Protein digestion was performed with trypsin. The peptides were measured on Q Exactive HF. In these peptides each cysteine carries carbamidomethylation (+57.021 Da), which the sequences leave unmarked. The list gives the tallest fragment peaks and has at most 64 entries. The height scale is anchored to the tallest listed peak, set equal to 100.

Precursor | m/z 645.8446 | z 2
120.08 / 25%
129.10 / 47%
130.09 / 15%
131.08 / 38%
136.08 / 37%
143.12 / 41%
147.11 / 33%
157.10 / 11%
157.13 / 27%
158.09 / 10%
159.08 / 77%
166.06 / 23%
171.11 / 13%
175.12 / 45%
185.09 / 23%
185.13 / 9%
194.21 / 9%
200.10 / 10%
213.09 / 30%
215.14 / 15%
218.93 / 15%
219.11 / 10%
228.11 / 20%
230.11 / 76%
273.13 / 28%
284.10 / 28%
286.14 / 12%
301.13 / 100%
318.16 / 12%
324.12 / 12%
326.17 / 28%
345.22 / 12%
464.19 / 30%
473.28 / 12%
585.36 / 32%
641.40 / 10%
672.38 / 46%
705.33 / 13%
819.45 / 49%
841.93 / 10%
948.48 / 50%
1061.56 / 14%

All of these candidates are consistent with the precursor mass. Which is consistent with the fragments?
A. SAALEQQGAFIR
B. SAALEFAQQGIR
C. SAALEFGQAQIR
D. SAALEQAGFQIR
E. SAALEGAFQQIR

B, i.e. SAALEFAQQGIR. Matched fragment ions of the b and y series: 6 for A, 9 for B, 7 for C, 6 for D and 6 for E.

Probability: 0.99
Marked peaks: 120.08 = imm(F) | 131.08 = a2+ | 158.09 = y1-NH3+ | 159.08 = b2+ | 175.12 = y1+ | 230.11 = b3+ | 345.22 = y3+ | 473.28 = y4+ | 672.38 = y6+ | 819.45 = y7+ | 948.48 = y8+ | 1061.56 = y9+